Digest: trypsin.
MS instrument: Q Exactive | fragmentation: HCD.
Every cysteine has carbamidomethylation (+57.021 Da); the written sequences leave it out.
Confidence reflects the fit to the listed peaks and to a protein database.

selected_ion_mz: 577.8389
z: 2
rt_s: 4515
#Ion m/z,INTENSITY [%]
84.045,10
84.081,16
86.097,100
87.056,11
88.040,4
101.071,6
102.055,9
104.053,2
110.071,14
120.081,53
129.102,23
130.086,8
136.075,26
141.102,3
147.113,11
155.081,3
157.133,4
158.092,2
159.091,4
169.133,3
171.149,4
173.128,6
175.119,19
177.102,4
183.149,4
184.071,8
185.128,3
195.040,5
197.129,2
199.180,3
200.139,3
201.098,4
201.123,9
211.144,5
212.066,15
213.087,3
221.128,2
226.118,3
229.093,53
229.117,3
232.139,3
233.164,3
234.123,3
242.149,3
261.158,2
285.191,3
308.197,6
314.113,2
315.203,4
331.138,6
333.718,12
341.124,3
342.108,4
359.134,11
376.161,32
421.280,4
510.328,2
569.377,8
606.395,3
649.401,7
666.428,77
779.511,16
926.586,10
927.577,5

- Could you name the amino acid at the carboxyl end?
  Arginine, i.e. R.

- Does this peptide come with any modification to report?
  Negative.

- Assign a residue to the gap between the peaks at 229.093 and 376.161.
  A difference of 147.068 is observed; it matches phenylalanine (F), residue mass 147.068.

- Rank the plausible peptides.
  NNFLPPIIAR
Match confidence: 99%
Also possible: none

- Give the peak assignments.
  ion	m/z
immonium L/I	86.097
y6	666.428
immonium F	120.081
b2	229.093
b3	376.161
y1	175.119
y7	779.511
b2-NH3	212.066
y6²⁺	333.718
b3-NH3	359.134
a1	87.056
y8	926.586
y5	569.377
y6-NH3	649.401
internal LPP	308.197
internal LP	211.144
internal LP-CO	183.149
a2	201.098
internal LPPI	421.280
internal IA-CO	157.133
internal IA	185.128
y5²⁺	285.191
internal FL-CO	233.164
internal FL	261.158
y1-NH3	158.092

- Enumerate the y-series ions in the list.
  y1, y5, y6, y7 and y8.

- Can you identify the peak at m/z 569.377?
  m/z: 569.377 | Ion: y5 | Description: the last 5 residues (PIIAR), charge 1+

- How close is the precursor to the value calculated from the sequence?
  Referenced to the computed m/z of 577.8377, the error is +2.1 ppm.